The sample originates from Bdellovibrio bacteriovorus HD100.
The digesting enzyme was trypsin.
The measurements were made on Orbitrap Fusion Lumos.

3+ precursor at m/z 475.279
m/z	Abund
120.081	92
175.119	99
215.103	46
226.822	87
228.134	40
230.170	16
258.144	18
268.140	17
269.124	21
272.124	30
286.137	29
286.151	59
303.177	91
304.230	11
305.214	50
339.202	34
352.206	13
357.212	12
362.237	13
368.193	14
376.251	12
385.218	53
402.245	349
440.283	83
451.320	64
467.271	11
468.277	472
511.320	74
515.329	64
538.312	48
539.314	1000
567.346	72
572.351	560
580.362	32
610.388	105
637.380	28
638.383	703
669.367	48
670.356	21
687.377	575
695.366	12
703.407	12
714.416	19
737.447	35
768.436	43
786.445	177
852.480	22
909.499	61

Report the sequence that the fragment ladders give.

For the precursor at m/z 475.279 in charge state 3+, the neutral mass is 1422.815 Da.

The y ions, taken from the C-terminus, build up from water plus a proton (19.018):
y1 175.119: +156.101 = R
y2 303.177: +128.058 = Q
y3 402.245: +99.068 = V
y4 515.329: +113.084 = L/I
y5 572.351: +57.022 = G
y6 687.377: +115.026 = D
y7 786.445: +99.068 = V
What is left from the last y ion to MH+: 637.38 = unidentified residues

In the b series, reading runs from the N-terminus and begins at a proton (1.007):
b1 468.277: +467.270 = Y with the terminal +304.21
b2 539.314: +71.037 = A
b3 638.383: +99.069 = V
b4 737.447: +99.064 = V
b5 852.480: +115.033 = D
b6 909.499: +57.019 = G

We match the spectrum to [+304.2071]-YAVVDGIVQR, calculated mass 1422.816 Da. Note that the steps do not separate L from I.

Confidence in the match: 99%
Matched peaks: 539.31 b2, 638.38 b3, 687.38 y6, 572.35 y5, 468.28 b1, 402.25 y3, 786.45 y7, 610.39 a3, 175.12 y1, 303.18 y2, 440.28 a1, 511.32 a2, 515.33 y4, 909.50 b6, 286.15 y2-NH3, 385.22 y3-NH3, 305.21 whole tag, 669.37 y6-H2O, 215.10 internal VD, 768.44 y7-H2O, 228.13 internal VQ, 737.45 b4, 272.12 internal VDG, 286.14 internal DGI, 852.48 b5, 670.36 y6-NH3